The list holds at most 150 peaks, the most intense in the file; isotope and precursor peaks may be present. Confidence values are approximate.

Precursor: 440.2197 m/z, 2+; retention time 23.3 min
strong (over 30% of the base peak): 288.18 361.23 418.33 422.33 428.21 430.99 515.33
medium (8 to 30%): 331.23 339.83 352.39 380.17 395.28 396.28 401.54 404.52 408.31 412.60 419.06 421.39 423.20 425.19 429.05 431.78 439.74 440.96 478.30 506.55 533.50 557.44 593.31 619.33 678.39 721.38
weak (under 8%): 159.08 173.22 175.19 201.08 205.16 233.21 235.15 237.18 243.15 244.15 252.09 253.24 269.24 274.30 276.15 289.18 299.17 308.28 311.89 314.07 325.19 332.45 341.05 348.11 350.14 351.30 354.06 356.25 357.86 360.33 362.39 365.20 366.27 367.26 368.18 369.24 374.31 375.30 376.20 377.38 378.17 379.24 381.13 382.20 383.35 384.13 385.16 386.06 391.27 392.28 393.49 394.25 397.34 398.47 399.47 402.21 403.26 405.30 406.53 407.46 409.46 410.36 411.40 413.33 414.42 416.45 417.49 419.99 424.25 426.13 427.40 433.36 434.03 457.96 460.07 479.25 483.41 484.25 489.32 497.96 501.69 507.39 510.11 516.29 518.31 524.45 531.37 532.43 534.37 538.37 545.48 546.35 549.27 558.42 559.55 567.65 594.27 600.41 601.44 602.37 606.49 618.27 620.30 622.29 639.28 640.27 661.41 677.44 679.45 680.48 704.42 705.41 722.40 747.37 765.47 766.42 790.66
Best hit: ASQDFGVR 0.99
Mods: none; Molecular formula: C37H58N12O13; Bonds covered: 5 of 7; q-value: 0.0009; From protein: Large ribosomal subunit protein uL5 (rpl5, P50559); Residues: 53-60; Species: Haloferax volcanii
Peak assignments: 175.19 y1 +R, 331.23 y3 +GV, 478.30 y4 +F, 593.31 y5 +D, 721.38 y6 +Q, 361.23 y6++, 159.08 b2 +AS, 402.21 b4 +QD, 549.27 b5 +F, 705.41 b7 +GV, 430.99 precursor-H2O++, 479.25 y4 13C, 594.27 y5 13C, 722.40 y6 13C

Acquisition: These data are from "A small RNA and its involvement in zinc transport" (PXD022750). The sample was obtained from Haloferax volcanii. The sample: strain: H66; genotype: wild type; material: cells; extract: cytosolic fraction; medium: Hv-Ca medium with uracil; time: exponential phase (OD650 0.6-0.74). The protease here was trypsin. Fragment spectra were generated by CID and measured on LTQ Orbitrap Velos. Fragment tolerance: 0.5 m/z.